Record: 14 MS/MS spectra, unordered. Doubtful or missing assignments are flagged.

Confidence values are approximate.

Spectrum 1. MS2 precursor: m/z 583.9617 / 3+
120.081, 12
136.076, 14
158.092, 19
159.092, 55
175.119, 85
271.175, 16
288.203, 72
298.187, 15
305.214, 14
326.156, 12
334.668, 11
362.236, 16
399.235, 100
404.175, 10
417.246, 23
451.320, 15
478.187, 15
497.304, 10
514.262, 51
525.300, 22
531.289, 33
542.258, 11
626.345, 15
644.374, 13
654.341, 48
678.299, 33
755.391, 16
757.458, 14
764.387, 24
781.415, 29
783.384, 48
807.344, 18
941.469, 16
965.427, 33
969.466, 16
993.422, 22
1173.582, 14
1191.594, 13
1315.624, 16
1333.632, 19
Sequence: [TMTpro]-GYEEWLLNEIR with an aluminium ion in place of three protons (+23.958 Da); the site is not settled (confidence 90%)
Taxon: Python bivittatus
Observed mass: 1748.863 Da
Fragment matches:
136.076 → immonium Y
158.092 → y1-NH3
159.092 → immonium W
175.119 → y1
271.175 → y2-NH3
288.203 → y2
305.214 → tag ion
362.236 → b1
399.235 → y3-H2O
417.246 → y3
497.304 → a2
514.262 → y4-NH3
525.300 → b2
531.289 → y4
626.345 → a3
644.374 → y5
654.341 → b3
757.458 → y6
807.344 → b4
965.427 → a5
993.422 → b5
1315.624 → b8-H2O
1333.632 → b8

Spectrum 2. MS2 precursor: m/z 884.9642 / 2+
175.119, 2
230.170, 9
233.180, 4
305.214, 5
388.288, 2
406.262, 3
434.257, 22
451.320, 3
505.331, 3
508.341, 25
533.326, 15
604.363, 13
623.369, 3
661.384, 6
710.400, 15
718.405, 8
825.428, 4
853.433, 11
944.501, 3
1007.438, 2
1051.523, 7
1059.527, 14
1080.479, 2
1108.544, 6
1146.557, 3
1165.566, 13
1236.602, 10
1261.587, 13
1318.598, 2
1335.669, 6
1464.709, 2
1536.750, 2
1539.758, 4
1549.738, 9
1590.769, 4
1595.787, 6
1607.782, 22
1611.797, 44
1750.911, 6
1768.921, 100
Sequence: [TMTpro]-EVAGGPEDSN[Deamidated]GK[TMTpro] (confidence 99%)
Chemical formula: C62[13C]14H123N15[15N]4O28
Theoretical neutral mass: 1767.9136 Da
Precursor error: +0.1 ppm
Matched intensity: 70%
Taxon: Python bivittatus
Observed mass: 1767.914 Da
Order not shown by the fragments: P6-E7
Fragment matches:
305.214 → tag ion
406.262 → a1
434.257 → b1
451.320 → y1
505.331 → a2
508.341 → y2
533.326 → b2
604.363 → b3
623.369 → y3
661.384 → b4
710.400 → y4
718.405 → b5
825.428 → y5
944.501 → b7
1051.523 → y7
1059.527 → b8
1108.544 → y8
1146.557 → b9
1165.566 → y9
1236.602 → y10
1261.587 → b10
1318.598 → b11
1335.669 → y11
1768.921 → precursor

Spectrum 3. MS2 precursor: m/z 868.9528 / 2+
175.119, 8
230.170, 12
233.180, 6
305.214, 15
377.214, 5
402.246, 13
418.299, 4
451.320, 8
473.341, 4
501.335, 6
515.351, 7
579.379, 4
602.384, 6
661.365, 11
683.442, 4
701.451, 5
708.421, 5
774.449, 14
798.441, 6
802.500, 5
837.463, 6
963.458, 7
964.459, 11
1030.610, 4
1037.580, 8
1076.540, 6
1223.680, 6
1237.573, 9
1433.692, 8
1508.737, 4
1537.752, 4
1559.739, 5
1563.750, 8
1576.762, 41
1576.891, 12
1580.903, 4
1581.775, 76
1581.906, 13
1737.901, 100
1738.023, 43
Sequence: [TMTpro]-PVC[Carbamidomethyl]LPC[Carbamidomethyl]TVETTR (confidence 85%); alternatively none of these (confidence 15%)
Chemical formula: C67[13C]7H126N18[15N]2O23S2
Theoretical neutral mass: 1735.8922 Da
Precursor error: -0.6 ppm
Matched intensity: 15%
Taxon: Python bivittatus
Observed mass: 1735.891 Da
Order not shown by the fragments: P1-V2, P5-E9
Fragment matches:
175.119 → y1
305.214 → tag ion
377.214 → y3
473.341 → a2
501.335 → b2
661.365 → b3
774.449 → b4
963.458 → y8
1076.540 → y9

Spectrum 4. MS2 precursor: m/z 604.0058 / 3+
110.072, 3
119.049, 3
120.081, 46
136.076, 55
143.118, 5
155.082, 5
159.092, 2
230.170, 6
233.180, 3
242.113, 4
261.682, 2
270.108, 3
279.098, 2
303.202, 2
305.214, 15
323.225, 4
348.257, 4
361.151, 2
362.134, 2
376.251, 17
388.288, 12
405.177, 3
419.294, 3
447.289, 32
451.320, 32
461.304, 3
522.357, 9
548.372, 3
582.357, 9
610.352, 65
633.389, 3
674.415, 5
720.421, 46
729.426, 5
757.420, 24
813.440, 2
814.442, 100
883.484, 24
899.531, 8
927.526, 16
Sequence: [TMTpro]-AAYFGIYDT[Dehydrated]AK[TMTpro] (confidence 65%); alternatively [TMTpro]-AAYFGIYD[Dehydrated]TAK[TMTpro] (confidence 25%)
Observed mass: 1808.996 Da
Fragment matches under the best match:
120.081 → immonium F
136.076 → immonium Y
155.082 → int(T[Dehydrated]A)
261.682 → y2^2
270.108 → int(DT[Dehydrated]A)
279.098 → int(YD)
303.202 → y3^2
305.214 → tag ion
348.257 → a1
362.134 → int(YDT[Dehydrated])
376.251 → b1
419.294 → a2
447.289 → b2
451.320 → y1
522.357 → y2
582.357 → a3
610.352 → b3
720.421 → y4
729.426 → a4
757.420 → b4
814.442 → b5
883.484 → y5
899.531 → a6
927.526 → b6

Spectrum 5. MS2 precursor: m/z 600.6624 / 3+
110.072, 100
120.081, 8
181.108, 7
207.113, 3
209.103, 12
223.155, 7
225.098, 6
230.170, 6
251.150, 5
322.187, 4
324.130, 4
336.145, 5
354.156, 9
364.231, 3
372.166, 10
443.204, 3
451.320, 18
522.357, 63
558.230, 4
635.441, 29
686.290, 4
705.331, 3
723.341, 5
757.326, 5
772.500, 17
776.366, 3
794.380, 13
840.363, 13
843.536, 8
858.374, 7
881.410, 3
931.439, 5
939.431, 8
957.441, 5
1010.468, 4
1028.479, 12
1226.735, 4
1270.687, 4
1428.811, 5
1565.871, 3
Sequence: FSHADQATVAHIAK[TMTpro] (confidence 99%)
Chemical formula: C74[13C]7H127N21[15N]2O23
Theoretical neutral mass: 1798.9651 Da
Precursor error: +0.2 ppm
Matched intensity: 88%
Taxon: Python bivittatus
Observed mass: 1798.965 Da
Order not shown by the fragments: F1-S2
Fragment matches:
110.072 → immonium H
120.081 → immonium F
181.108 → int(HA-CO)
207.113 → a2
209.103 → int(HA)
223.155 → int(HI-CO)
225.098 → int(SH)
251.150 → int(HI)
322.187 → int(AHI)
324.130 → int(HAD)
354.156 → b3-H2O
372.166 → b3
443.204 → b4
451.320 → y1
522.357 → y2
558.230 → b5
635.441 → y3
686.290 → b6
757.326 → b7
772.500 → y4
840.363 → b8-H2O
843.536 → y5
858.374 → b8
939.431 → b9-H2O
957.441 → b9
1010.468 → b10-H2O
1028.479 → b10
1428.811 → y11
1565.871 → y12

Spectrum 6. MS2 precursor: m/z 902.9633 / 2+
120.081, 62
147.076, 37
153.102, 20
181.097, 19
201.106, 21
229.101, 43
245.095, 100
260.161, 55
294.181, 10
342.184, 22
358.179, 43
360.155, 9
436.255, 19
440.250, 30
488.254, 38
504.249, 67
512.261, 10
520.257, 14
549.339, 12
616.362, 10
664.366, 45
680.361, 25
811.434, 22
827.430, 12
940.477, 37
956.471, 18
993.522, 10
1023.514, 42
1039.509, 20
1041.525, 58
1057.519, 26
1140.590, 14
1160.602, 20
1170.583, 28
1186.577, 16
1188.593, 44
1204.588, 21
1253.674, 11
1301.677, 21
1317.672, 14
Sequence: [TMTpro]-MLDFETFLPM[Oxidation]LQ (confidence 80%); alternatively [TMTpro]-MLDFETFLP[Oxidation]MLQ (confidence 20%)
Taxon: Python bivittatus
Observed mass: 1803.912 Da
Fragment matches under the best match:
120.081 → immonium F
147.076 → y1
245.095 → int(PM[Oxidation])
260.161 → y2
358.179 → int(LPM[Oxidation])
436.255 → b1
440.250 → y4-CH4SO
504.249 → y4
549.339 → b2
664.366 → b3
811.434 → b4
940.477 → b5
1023.514 → b6-H2O
1041.525 → b6
1160.602 → a7
1170.583 → b7-H2O
1188.593 → b7
1301.677 → b8

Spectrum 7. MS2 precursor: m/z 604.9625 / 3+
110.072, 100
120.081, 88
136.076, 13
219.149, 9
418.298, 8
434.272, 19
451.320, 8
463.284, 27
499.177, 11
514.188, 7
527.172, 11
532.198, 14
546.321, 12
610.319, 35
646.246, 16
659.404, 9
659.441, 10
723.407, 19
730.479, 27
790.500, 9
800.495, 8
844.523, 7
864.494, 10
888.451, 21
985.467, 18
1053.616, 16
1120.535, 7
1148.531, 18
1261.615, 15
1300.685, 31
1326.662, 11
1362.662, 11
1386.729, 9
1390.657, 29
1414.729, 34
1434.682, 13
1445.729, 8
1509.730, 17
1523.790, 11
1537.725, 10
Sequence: [TMTpro]-TGM[Oxidation]LPANYIEFVN plus an aluminium ion in place of three protons (+23.958 Da), site not determined (confidence 40%); alternatively none of these (confidence 60%)
Observed mass: 1811.866 Da
Fragment matches:
120.081 → immonium F
136.076 → immonium Y
463.284 → b2
514.188 → y4-H2O
532.198 → y4
546.321 → b3-CH4SO
610.319 → b3
659.404 → b4-CH4SO
723.407 → b4
1434.682 → b10

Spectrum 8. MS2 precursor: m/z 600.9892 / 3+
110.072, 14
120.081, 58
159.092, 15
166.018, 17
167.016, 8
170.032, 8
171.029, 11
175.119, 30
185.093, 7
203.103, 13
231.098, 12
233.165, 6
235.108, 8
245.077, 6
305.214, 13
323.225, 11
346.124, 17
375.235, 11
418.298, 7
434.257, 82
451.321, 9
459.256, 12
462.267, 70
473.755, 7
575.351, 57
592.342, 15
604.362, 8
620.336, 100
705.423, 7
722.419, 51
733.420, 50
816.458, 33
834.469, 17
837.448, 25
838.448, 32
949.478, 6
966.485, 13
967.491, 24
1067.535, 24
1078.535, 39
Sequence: [TMTpro]-EWLTEDFLSSLR with an M+1 precursor (confidence 99%)
Chemical formula: C76[13C]7H127N17[15N]2O25
Theoretical neutral mass: 1798.9426 Da
Matched intensity: 85%
Taxon: Python bivittatus
Observed mass: 1799.946 Da (M+1 peak)
Order not shown by the fragments: S10-L11
Fragment matches:
120.081 → immonium F
159.092 → immonium W
175.119 → y1
203.103 → int(TE-CO)
231.098 → int(TE)
245.077 → int(ED)
305.214 → tag ion
346.124 → int(TED)
375.235 → y3
434.257 → b1
462.267 → y4
575.351 → y5
592.342 → a2
620.336 → b2
705.423 → a3
722.419 → y6
733.420 → b3
816.458 → b4-H2O
834.469 → b4
837.448 → y7
838.448 → y7 M+1
966.485 → y8
967.491 → y8 M+1
1067.535 → y9
1078.535 → b6

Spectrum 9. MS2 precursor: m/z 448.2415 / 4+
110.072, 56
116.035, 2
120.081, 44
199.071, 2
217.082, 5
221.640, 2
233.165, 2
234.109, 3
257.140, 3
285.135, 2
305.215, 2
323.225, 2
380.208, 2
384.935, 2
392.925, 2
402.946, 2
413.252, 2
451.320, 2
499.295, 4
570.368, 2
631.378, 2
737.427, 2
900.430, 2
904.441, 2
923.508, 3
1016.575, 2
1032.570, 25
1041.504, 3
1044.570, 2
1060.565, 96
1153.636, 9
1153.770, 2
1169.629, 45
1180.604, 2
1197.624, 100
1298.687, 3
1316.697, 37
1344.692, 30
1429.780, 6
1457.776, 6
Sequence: [TMTpro]-FREWHHFLVTN (confidence 99%)
Chemical formula: C79[13C]7H121N21[15N]2O19
Theoretical neutral mass: 1788.9385 Da
Precursor error: -0.9 ppm
Matched intensity: 90%
Taxon: Python bivittatus
Observed mass: 1788.937 Da
Order not shown by the fragments: F1-E3, T10-N11
Fragment matches:
110.072 → immonium H
116.035 → y1-NH3
120.081 → immonium F
217.082 → y2-NH3
234.109 → y2
257.140 → int(HF-CO)
285.135 → int(HF)
305.215 → tag ion
737.427 → b3
923.508 → b4
1032.570 → a5
1060.565 → b5
1169.629 → a6
1180.604 → b6-NH3
1197.624 → b6
1316.697 → a7
1344.692 → b7
1429.780 → a8
1457.776 → b8

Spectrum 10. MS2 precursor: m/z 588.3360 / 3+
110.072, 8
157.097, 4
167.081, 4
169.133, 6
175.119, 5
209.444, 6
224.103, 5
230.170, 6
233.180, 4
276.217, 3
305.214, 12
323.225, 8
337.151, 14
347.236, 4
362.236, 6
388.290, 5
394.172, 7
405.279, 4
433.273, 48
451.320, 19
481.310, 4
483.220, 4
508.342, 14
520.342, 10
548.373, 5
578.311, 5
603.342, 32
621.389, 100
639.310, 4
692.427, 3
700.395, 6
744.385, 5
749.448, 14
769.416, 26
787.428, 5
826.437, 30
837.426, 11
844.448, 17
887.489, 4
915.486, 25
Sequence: [TMTpro]-GAP[Oxidation]GPSGAVGAP[Oxidation]GK[TMTpro] (confidence 75%); alternatively none of these (confidence 25%)
Observed mass: 1761.986 Da
Fragment matches:
157.097 → int(VG)
305.214 → tag ion
362.236 → b1
405.279 → a2
433.273 → b2
451.320 → y1
483.220 → int(P[Oxidation]GPSGA)
508.342 → y2
603.342 → b4
621.389 → y3
692.427 → y4
700.395 → b5
749.448 → y5
769.416 → b6-H2O
787.428 → b6
826.437 → b7-H2O
844.448 → b7
887.489 → a8
915.486 → b8

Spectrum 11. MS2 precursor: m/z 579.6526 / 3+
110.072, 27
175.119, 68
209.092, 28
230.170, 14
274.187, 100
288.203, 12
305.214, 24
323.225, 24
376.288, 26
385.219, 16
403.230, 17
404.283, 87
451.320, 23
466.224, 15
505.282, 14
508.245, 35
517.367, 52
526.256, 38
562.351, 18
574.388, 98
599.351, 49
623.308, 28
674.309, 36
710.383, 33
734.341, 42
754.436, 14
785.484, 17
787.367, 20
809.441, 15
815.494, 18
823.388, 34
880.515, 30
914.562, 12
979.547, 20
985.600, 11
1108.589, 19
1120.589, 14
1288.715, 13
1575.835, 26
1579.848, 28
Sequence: [TMTpro]-VLGPSGVAEPVEVR with an aluminium ion in place of three protons (+23.958 Da); the site is not settled (confidence 90%)
Taxon: Python bivittatus
Observed mass: 1735.936 Da
Fragment matches:
175.119 → y1
274.187 → y2
305.214 → tag ion
376.288 → a1
404.283 → b1
508.245 → y4-H2O
517.367 → b2
526.256 → y4
574.388 → b3
623.308 → y5
734.341 → y6-H2O
815.494 → b6
823.388 → y7
914.562 → b7
985.600 → b8

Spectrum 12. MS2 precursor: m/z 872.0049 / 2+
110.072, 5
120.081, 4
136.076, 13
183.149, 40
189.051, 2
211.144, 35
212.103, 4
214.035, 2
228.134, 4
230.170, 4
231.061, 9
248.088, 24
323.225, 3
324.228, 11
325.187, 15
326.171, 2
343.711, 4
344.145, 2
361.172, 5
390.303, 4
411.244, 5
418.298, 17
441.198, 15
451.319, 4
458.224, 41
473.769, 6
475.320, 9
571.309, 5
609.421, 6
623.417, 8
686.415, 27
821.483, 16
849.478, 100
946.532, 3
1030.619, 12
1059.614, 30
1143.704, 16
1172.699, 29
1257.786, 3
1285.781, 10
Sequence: [TMTpro]-LGPNYPILLPLND (confidence 99%)
Chemical formula: C76[13C]7H132N16[15N]2O22
Theoretical neutral mass: 1741.9939 Da
Precursor error: +0.8 ppm
Matched intensity: 85%
Taxon: Python bivittatus
Observed mass: 1741.995 Da
Order not shown by the fragments: P3-N4, N12-D13
Fragment matches:
136.076 → immonium Y
183.149 → int(PI-CO)
211.144 → int(PI)
212.103 → int(PN)
228.134 → int(LN)
231.061 → y2-NH3
248.088 → y2
324.228 → int(PIL)
325.187 → int(PLN)
344.145 → y3-NH3
361.172 → y3
390.303 → a1
418.298 → b1
441.198 → y4-NH3
458.224 → y4
475.320 → b2
571.309 → y5
686.415 → b4
821.483 → a5
849.478 → b5
946.532 → b6
1059.614 → b7
1172.699 → b8
1257.786 → a9
1285.781 → b9

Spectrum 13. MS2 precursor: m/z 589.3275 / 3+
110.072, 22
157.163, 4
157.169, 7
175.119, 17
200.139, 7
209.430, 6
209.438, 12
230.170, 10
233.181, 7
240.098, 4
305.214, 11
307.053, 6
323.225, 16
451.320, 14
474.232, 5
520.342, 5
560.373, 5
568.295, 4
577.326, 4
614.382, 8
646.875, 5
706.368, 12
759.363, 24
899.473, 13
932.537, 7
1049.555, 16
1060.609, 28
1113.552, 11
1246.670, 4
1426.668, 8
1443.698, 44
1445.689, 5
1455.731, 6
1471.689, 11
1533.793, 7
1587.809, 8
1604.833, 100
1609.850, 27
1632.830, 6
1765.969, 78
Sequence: [TMTpro]-GSAGEPGK[TMTpro]P[Oxidation]GER (confidence 40%); alternatively none of these (confidence 60%)
Observed mass: 1764.961 Da
Fragment matches:
175.119 → y1
305.214 → tag ion
474.232 → y4
577.326 → b4
646.875 → b8^2
706.368 → b5
1060.609 → y7
1246.670 → y9
1765.969 → precursor

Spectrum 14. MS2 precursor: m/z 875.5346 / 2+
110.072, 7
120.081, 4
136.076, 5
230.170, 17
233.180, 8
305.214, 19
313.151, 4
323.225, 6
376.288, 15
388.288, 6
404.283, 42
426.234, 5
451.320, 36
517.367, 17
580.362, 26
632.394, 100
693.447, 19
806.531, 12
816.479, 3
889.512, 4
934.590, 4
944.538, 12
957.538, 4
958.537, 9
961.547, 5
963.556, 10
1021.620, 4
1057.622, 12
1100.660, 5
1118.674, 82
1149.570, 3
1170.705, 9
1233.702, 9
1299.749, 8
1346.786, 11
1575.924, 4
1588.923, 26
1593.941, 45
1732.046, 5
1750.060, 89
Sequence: [TMTpro]-VLDPSQLLEK[TMTpro] (confidence 99%)
Chemical formula: C67[13C]14H138N14[15N]4O23
Theoretical neutral mass: 1749.0533 Da
Precursor error: +0.8 ppm
Matched intensity: 76%
Taxon: Python bivittatus
Observed mass: 1749.055 Da
Order not shown by the fragments: none
Fragment matches:
305.214 → tag ion
313.151 → int(PSQ)
376.288 → a1
404.283 → b1
426.234 → int(PSQL)
451.320 → y1
517.367 → b2
580.362 → y2
632.394 → b3
693.447 → y3
806.531 → y4
816.479 → b5
934.590 → y5
944.538 → b6
1021.620 → y6
1057.622 → b7
1100.660 → y7-H2O
1118.674 → y7
1170.705 → b8
1233.702 → y8
1299.749 → b9
1346.786 → y9
1750.060 → precursor

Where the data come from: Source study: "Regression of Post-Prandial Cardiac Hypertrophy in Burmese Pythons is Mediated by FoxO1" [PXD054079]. The biological material was derived from Python bivittatus. The peptides result from digestion with trypsin. The instrument was Q Exactive HF-X. Processing: isotope clusters collapsed and converted to charge 1; other peaks left as measured.